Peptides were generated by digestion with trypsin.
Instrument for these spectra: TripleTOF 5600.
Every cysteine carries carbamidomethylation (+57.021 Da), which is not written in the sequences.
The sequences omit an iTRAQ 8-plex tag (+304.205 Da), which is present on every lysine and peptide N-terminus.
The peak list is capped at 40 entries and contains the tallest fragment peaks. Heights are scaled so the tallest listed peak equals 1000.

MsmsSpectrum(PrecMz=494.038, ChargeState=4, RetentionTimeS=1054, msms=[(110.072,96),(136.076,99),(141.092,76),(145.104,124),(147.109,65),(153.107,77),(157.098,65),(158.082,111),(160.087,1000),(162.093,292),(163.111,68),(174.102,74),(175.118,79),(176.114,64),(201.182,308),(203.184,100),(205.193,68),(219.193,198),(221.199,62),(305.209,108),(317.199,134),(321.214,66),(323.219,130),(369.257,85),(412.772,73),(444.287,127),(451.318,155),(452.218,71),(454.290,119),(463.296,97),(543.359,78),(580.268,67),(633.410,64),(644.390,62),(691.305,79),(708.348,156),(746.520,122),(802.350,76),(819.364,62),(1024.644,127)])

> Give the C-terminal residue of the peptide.
Arginine (R).

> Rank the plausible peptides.
KSTVLQQQYNR (secure)

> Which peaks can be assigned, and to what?
136.076 [immonium Y], 175.118 [y1+], 305.209 [tag ion], 369.257 [b1++], 412.772 [b2++], 452.218 [y3+], 454.290 [b3-H2O++], 463.296 [b3++], 580.268 [y4+], 633.410 [b6++], 691.305 [y5-NH3+], 708.348 [y5+], 819.364 [y6-NH3+], 1024.644 [b4+]

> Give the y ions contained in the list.
y1, y3, y4 and y5.

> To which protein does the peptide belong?
Talin-1 (Tln1, P26039), residues 428 to 438.